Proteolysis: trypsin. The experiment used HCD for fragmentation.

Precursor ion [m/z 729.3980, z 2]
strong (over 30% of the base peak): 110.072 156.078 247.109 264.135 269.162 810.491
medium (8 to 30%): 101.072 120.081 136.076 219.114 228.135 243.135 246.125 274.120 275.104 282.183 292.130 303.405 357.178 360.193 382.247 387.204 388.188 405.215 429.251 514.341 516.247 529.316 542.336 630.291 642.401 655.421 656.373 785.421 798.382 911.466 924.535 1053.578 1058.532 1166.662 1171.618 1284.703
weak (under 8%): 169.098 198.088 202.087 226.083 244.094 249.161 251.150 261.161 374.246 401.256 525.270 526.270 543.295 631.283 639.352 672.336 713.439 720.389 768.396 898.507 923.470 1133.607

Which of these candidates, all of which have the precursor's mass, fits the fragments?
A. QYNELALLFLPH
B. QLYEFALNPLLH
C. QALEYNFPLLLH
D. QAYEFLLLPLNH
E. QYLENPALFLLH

E: QYLENPALFLLH. Series b and y, matched ions: 4 for A, 6 for B, 3 for C, 1 for D and 12 for E.

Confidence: almost certain
Peak identities:
y1 +H: 156.08
y2 +L: 269.16
y3 +L: 382.25
y4 +F: 529.32
y5 +L: 642.40
y6 +A: 713.44
y7 +P: 810.49
y8 +N: 924.54
y9 +E: 1053.58
y10 +L: 1166.66
b2 +QY: 292.13
b3 +L: 405.22
y2-H2O: 251.15
b2-H2O: 274.12
b2-NH3: 275.10
b3-H2O: 387.20
b3-NH3: 388.19
b4-H2O: 516.25
b5-H2O: 630.29
b7-H2O: 798.38
b8-H2O: 911.47
b9-H2O: 1058.53
b10-H2O: 1171.62
b11-H2O: 1284.70
a1: 101.07
a2: 264.14
precursor-H2O²⁺: 720.39
internal PA: 169.10
internal EN-H2O: 226.08
internal LE: 243.14
internal EN: 244.09
internal LF: 261.16
internal PAL: 282.18
internal LEN: 357.18
internal LFL: 374.25
internal PALF: 429.25
internal PALFL: 542.34
internal PALFLL: 655.42
imm H: 110.07
imm F: 120.08
imm Y: 136.08